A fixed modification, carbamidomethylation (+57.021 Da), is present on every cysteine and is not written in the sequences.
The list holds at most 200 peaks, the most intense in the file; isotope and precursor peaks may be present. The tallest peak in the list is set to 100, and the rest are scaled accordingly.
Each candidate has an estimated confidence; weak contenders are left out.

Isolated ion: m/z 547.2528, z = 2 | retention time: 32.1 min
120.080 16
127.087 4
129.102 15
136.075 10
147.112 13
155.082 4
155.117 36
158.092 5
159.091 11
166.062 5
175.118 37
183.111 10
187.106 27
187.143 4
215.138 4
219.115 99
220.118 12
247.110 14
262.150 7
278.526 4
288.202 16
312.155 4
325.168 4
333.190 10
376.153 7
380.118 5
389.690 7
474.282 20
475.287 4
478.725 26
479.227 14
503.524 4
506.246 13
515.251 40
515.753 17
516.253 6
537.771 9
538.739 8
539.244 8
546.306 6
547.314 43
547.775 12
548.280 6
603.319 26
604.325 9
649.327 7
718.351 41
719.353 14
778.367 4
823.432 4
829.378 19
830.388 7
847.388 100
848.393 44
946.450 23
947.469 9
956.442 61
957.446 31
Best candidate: M[+15.9949]VEDEWIR
Estimated confidence: 99%
Runners-up: nothing close
Modified residues: oxidation on M1
Calculated monoisotopic mass: 1092.4910 Da
Intensity explained: 59%
Backbone bonds with an ion: 7 of 7
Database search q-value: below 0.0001
Protein: Winged helix-turn-helix domain-containing protein (CELE_H14E04.2, H2L0A6)
Location: 225-232
Species: Caenorhabditis elegans
Neutral mass: 1092.491 Da
What each peak is: 158.092 (y1-NH3), 159.091 (imm. W), 175.118 (y1), 183.111 (b2-CH4SO), 219.115 (a2), 220.118 (a2 M+1), 247.110 (b2), 288.202 (y2), 312.155 (b3-CH4SO), 376.153 (b3), 474.282 (y3), 475.287 (y3 M+1), 515.251 (parent-CH4SO(2+)), 515.753 (parent-CH4SO(2+) M+1), 516.253 (parent-CH4SO(2+) M+2), 538.739 (parent-NH3(2+)), 539.244 (parent-NH3(2+) M+1), 603.319 (y4), 604.325 (y4 M+1), 718.351 (y5), 719.353 (y5 M+1), 829.378 (y6-H2O), 830.388 (y6-H2O M+1), 847.388 (y6), 848.393 (y6 M+1), 946.450 (y7)

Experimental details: The origin of the sample is Caenorhabditis elegans. Sample details: material: embryos; treatment: heat stress (26 °C); extract: GFP-Trap immunoprecipitation. Proteolysis was carried out with trypsin. Instrument: Orbitrap Exploris 480, HCD.